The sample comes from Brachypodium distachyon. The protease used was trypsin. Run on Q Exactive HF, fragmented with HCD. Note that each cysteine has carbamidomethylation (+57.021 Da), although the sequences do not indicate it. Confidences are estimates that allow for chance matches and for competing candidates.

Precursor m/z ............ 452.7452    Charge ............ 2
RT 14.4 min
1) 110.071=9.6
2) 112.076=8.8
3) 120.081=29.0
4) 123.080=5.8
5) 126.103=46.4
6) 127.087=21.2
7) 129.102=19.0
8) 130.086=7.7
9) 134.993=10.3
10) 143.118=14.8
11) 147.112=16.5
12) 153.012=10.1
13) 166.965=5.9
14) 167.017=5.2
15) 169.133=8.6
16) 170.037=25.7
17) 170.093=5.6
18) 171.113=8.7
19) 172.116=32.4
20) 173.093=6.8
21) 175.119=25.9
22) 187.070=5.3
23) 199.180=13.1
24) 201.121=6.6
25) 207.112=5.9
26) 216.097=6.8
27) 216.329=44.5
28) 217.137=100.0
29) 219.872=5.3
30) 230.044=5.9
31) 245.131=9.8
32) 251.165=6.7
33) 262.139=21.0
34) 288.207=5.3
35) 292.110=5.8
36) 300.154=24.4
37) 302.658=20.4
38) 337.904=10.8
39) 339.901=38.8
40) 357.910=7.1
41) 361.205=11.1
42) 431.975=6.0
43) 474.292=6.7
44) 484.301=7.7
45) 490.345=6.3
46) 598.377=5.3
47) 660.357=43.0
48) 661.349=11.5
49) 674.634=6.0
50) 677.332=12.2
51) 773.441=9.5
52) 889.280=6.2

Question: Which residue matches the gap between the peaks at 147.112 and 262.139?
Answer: Spacing 115.027 -> aspartate (D), residue mass 115.027.

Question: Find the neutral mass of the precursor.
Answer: Computed: 903.476 Da. Method: (m/z − 1.00728) × 2.

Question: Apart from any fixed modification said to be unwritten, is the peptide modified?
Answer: None to report.

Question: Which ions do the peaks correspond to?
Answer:
* 147.112 = y1+
* 262.139 = y2+
* 361.205 = y3+
* 474.292 = y4+
* 660.357 = y6+
* 773.441 = y7+
* 245.131 = b2+
* 129.102 = y1-H2O+
* 130.086 = y1-NH3+
* 217.137 = a2+
* 300.154 = int. IGE

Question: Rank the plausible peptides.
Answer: MIGELVDK, probability 99%